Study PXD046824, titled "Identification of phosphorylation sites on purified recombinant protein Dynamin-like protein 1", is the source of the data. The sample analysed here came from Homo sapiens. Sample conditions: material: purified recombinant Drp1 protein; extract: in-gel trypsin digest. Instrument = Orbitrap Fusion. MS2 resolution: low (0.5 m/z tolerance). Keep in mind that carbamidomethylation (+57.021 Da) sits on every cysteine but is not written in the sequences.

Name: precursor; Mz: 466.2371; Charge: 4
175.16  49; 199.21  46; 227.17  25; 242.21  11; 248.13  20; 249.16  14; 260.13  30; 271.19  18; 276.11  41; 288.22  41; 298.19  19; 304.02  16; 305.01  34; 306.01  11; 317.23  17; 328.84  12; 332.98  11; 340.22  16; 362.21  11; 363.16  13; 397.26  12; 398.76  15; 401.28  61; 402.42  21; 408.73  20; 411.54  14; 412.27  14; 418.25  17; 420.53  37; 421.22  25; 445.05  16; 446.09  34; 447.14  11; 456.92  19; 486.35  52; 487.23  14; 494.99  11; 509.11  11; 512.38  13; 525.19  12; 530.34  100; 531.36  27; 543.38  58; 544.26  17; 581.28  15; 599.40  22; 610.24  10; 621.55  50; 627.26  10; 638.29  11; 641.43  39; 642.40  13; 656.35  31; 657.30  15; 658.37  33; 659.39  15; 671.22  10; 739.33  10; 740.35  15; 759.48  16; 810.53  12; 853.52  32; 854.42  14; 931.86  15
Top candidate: IIQHCSNYSTQELLR
Confidence in the match: very high, 99%
Alternative assignments: none in contention
Modifications: only the fixed ones; Protein: Dynamin-1-like protein (DNM1L, O00429); Protein's organism: Homo sapiens; Measured neutral mass: 1860.919 Da
Labelled peaks:
y1	175.16
a2	199.21
b2	227.17
y2-17	271.19
y2	288.22
y3	401.28
y3 13C	402.42
b7-18^2	418.25
y4	530.34
y4 13C	531.36
b9-18^2	543.38
y5	658.37
y5 13C	659.39
b6	739.33
y6	759.48
b7	853.52
b7 13C	854.42